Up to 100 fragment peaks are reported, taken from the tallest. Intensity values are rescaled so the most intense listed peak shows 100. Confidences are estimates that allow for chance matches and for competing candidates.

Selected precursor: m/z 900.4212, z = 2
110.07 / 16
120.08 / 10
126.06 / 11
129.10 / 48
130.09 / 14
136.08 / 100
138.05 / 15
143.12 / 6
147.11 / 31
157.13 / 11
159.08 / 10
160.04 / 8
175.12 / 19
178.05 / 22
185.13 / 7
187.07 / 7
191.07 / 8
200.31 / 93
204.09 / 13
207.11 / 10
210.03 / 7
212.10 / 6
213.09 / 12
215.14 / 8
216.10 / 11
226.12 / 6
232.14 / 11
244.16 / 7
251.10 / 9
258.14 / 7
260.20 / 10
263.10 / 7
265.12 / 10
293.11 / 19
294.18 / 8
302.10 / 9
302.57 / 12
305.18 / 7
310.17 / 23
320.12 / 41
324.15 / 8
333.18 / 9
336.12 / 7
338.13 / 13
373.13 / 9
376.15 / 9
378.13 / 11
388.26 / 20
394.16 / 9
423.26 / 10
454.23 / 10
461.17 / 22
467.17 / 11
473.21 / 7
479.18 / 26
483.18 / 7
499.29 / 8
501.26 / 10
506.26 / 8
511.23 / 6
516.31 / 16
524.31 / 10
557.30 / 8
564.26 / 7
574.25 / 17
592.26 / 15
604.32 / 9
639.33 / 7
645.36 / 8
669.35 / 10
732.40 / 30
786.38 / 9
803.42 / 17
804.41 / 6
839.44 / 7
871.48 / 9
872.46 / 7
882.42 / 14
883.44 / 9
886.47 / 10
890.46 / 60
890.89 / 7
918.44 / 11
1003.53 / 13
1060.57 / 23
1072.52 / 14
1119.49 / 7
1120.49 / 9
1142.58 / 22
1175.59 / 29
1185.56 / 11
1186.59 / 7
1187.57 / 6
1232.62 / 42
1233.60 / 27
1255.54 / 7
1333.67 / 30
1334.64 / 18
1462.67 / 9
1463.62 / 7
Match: SSYETGN[Deamidated]GISASEQGALK
Chance of being right: 0.99
Mods: deamidation on N7
Formula: C74H118N20O32
Calculated mass: 1798.8221 Da
Share of listed intensity explained: 41%
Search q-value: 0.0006
Protein match: Uncharacterized protein (GEV33_007892, A0A8J6LCP1)
Protein positions: 42-59
Measured neutral mass: 1798.828 Da
Residues whose order the peaks leave open: S1-Y3, G15-A16
Fragment ions:
147.11,y1+
260.20,y2+
388.26,y4+
516.31,y5+
645.36,y6+
732.40,y7+
803.42,y8+
890.46,y9+
1003.53,y10+
1060.57,y11+
1175.59,y12+
1232.62,y13+
1333.67,y14+
1462.67,y15+
338.13,b3+
467.17,b4+
129.10,y1-H2O+
130.09,y1-NH3+
499.29,y5-NH3+
786.38,y8-NH3+
872.46,y9-H2O+
320.12,b3-H2O+
258.14,int(GIS)
376.15,int(YET-H2O)
394.16,int(YET)
136.08,Y immonium

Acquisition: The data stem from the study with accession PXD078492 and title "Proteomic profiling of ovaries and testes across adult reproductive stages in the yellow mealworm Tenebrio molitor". Sample from Tenebrio molitor. Sample details: material: ovary; time: 1 days post-eclosion. The proteins had been digested by trypsin. Measured on Q Exactive HF (HCD).